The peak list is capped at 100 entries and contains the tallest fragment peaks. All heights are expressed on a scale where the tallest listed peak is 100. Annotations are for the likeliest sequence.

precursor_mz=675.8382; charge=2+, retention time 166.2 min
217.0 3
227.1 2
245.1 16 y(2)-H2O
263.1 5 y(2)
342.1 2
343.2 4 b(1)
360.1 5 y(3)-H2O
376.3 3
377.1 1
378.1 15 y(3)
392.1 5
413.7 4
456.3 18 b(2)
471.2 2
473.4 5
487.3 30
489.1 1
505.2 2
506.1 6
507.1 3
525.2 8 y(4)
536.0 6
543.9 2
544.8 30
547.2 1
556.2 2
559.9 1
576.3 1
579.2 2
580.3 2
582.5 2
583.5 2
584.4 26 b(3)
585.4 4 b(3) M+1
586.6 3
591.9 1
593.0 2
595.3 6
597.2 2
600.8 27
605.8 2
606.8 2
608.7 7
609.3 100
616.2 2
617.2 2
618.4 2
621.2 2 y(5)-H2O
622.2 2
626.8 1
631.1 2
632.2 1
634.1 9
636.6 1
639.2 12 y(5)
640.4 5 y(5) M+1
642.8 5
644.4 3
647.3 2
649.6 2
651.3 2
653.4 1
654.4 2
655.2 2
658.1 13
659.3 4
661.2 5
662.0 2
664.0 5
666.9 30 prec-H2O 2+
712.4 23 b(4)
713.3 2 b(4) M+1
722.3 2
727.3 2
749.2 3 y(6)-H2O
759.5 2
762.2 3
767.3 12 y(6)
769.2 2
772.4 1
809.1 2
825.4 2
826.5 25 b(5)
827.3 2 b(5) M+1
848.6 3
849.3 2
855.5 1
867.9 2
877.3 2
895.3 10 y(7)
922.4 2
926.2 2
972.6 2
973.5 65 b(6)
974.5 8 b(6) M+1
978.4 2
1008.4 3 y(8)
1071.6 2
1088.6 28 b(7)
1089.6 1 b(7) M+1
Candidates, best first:
1. [+229.1629]-LLQQNFDED	0.99
Modified residues: a TMT 6/10/11-plex tag on the N-terminus; Elemental formula: C56[13C]4H92N13[15N]O21; Precursor mass error: -3.5 ppm; Matched intensity: 47%; Backbone bonds with an ion: 7 of 8; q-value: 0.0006; From protein: UV excision repair protein RAD23 homolog B (Rad23b, Q4KMA2); Position in protein: 407-415; Taxon: Rattus norvegicus; Specificity: one end was not made by the enzyme

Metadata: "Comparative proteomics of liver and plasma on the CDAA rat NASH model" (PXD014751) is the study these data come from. Organism of origin: Rattus norvegicus. The sample: strain: Han Wistar (RjHan:WI); time: 12 weeks on diet; diet: CDAA and CSAA animals mixed in one TMT plex. Digestion protease: trypsin. The fragmentation method was CID, and the measurements were made on Orbitrap Fusion Lumos. The fragment scans are low resolution (about ±0.5 m/z).